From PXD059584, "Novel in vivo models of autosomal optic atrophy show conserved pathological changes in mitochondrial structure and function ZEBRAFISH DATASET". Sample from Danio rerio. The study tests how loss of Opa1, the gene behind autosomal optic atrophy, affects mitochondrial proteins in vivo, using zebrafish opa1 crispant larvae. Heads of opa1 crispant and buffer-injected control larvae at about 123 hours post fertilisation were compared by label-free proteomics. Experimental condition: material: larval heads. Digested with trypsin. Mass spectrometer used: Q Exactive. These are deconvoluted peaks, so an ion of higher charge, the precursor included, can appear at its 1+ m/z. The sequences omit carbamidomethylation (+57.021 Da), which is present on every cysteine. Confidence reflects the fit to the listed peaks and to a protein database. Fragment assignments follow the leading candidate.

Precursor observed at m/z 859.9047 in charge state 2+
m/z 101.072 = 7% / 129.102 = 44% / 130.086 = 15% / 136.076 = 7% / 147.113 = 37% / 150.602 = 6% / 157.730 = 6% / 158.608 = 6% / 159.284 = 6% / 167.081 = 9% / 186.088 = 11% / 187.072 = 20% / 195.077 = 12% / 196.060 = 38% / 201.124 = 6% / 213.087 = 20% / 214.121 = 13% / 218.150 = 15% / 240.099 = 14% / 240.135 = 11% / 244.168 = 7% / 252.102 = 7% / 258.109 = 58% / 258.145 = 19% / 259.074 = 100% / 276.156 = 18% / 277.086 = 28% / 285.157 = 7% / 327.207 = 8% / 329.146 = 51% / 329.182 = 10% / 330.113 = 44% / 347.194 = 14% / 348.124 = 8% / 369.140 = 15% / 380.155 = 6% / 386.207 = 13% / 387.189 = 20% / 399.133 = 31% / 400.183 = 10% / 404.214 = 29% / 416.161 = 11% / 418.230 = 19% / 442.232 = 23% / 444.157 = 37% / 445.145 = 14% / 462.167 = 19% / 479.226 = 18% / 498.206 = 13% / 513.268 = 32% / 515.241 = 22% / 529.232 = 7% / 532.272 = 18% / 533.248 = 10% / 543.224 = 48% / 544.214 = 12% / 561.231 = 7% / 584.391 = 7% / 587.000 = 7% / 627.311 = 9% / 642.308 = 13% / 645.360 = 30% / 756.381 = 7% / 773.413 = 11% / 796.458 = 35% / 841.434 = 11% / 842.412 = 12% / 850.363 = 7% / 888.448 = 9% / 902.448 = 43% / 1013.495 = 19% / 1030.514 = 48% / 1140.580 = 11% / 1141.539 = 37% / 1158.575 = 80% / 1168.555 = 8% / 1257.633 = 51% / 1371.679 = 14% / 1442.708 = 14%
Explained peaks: 259.07 [b2-H2O], 1158.58 [y9], 258.11 [int QE], 1257.63 [y10], 543.22 [b5-H2O], 1030.51 [y8], 129.10 [y1-H2O], 330.11 [b3-H2O], 902.45 [y7], 147.11 [y1], 444.16 [b4-H2O], 1141.54 [y9-NH3], 645.36 [y5], 404.21 [y3], 277.09 [b2], 515.24 [y4-NH3], 213.09 [b2-CH4SO], 387.19 [y3-NH3], 1013.50 [y8-NH3], 258.15 [y2-H2O], 462.17 [b4], 532.27 [y4], 276.16 [y2], 130.09 [y1-NH3], 1442.71 [y12], 240.10 [int QE-H2O], 445.15 [b4-NH3], 1371.68 [y11], 214.12 [int NV], 386.21 [y3-H2O], 544.21 [b5-NH3], 186.09 [int AN], 1140.58 [y9-H2O], 773.41 [y6], 348.12 [b3], 561.23 [b5], 285.16 [int ANV], 756.38 [y6-NH3], 101.07 [imm Q]
Best candidate: EM[Oxidation]ANVQQEQLQQEK - 99%
Modifications: oxidation on M2
Formula: C69H115N21O28S
Precursor error: +0.4 ppm
Cleavages seen: 12 of 13
Protein match: Plectin (pleca, A0A8M9P1W1)
Protein's organism: Danio rerio
Precursor neutral mass: 1717.795 Da
Residues whose order the peaks leave open: E1-M2